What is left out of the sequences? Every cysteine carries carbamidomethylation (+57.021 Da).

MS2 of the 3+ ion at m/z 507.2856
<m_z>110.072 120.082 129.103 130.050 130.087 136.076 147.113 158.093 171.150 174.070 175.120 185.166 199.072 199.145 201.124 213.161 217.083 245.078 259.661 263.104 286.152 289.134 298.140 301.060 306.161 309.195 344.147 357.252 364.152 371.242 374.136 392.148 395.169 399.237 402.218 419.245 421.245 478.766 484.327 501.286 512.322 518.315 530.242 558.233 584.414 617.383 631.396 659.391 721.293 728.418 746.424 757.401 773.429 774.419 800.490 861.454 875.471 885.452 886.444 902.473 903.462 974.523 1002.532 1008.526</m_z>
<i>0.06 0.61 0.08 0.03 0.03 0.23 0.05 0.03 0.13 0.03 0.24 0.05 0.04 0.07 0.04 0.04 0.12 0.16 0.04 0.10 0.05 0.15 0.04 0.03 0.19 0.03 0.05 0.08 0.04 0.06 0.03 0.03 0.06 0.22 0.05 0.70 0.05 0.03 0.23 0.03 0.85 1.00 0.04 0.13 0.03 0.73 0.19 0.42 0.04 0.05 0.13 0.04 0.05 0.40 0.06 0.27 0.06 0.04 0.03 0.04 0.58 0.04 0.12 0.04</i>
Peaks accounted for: y1 (175.12), y2 (306.16), y3 (419.25), y4 (518.32), y4^2 (259.66), y5 (617.38), y5^2 (309.20), y6 (746.42), y7 (861.45), y8 (1008.53), b2 (286.15), b3 (399.24), b4 (512.32), b5 (659.39), b6 (774.42), b7 (903.46), b8 (1002.53), y1-NH3 (158.09), y2-NH3 (289.13), y3-NH3 (402.22), y6-H2O (728.42), b7-H2O (885.45), a3 (371.24), a4 (484.33), a5 (631.40), a7 (875.47), VV-CO internal (171.15), VI-CO internal (185.17), VV internal (199.15), VI internal (213.16), N[Deamidated]E-CO internal (217.08), N[Deamidated]E internal (245.08), FN[Deamidated] internal (263.10), N[Deamidated]EV internal (344.15), FN[Deamidated]E-H2O internal (374.14), FN[Deamidated]E internal (392.15), Imm-F (120.08)
Possible identities:
  RELLFN[Deamidated]EVVIMR - 99%
Elemental formula: C68H114N18O19S
Calculated mass: 1518.8228 Da
Share of listed intensity explained: 85%
Bonds covered: 10 of 11
Residues whose order the peaks leave open: R1-E2

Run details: Sampled organism(s): Homo sapiens. The peptides result from digestion with trypsin. Fragmentation | HCD.